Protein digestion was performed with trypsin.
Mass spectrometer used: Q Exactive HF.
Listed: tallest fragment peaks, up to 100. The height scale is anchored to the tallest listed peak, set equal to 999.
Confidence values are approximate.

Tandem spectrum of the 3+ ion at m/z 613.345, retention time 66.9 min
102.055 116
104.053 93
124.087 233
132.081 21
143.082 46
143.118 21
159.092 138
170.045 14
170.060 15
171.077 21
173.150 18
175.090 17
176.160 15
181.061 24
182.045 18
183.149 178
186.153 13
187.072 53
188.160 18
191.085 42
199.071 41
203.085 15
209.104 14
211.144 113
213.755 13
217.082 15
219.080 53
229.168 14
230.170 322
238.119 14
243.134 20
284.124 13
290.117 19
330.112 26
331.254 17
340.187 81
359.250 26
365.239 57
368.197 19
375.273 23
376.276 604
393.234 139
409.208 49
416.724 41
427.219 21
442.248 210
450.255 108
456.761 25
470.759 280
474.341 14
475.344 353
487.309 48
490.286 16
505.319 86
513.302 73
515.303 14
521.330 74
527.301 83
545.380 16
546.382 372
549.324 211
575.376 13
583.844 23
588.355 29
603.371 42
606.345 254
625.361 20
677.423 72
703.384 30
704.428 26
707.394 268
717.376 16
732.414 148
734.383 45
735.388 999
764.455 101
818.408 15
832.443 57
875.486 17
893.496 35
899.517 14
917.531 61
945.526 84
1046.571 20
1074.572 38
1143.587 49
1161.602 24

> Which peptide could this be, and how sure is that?
#1 [+229.1629]-YGVGEPLESMAVK[+229.1629]: 99%

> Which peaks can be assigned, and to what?
- 376.276: y1
- 475.344: y2
- 546.382: y3
- 677.423: y4
- 764.455: y5
- 893.496: y6
- 393.234: b1
- 450.255: b2
- 549.324: b3
- 606.345: b4
- 735.388: b5
- 832.443: b6
- 945.526: b7
- 1074.572: b8
- 1161.602: b9
- 359.250: y1-17
- 875.486: y6-18
- 717.376: b5-18
- 1143.587: b9-18
- 365.239: a1
- 521.330: a3
- 707.394: a5
- 917.531: a7
- 1046.571: a8
- 175.090: int. MA-28
- 183.149: int. PL-28
- 187.072: int. GE
- 191.085: int. SM-28
- 199.071: int. ES-18
- 203.085: int. MA
- 211.144: int. PL
- 217.082: int. ES
- 219.080: int. SM
- 243.134: int. LE
- 284.124: int. GEP
- 290.117: int. SMA
- 340.187: int. EPL
- 427.219: int. PLES
- 102.055: immonium E
- 104.053: immonium M
- 230.170: cleaved tag

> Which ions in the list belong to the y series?
y1, y2, y3, y4, y5 and y6.